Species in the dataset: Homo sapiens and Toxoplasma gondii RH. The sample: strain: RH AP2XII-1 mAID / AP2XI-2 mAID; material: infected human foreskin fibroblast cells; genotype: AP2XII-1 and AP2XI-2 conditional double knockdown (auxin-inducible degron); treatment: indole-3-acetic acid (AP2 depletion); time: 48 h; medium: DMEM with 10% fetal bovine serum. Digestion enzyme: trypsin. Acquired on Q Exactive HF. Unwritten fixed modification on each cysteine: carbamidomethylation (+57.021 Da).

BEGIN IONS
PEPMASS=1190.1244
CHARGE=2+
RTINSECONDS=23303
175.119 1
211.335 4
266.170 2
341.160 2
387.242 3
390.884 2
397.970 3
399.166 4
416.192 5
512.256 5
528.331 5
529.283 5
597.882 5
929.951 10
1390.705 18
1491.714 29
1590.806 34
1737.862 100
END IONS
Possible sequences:
* NPFGLLFVTSDW(+31.99)NVINELLR	very low
Precursor neutral mass: 2378.234 Da
Peak labels:
- y1, 175.119
- b3-H2O, 341.160
- b4-NH3, 399.166
- b4, 416.192
- b5-NH3, 512.256
- b5, 529.283
- y11, 1390.705
- y13, 1590.806
- y14, 1737.862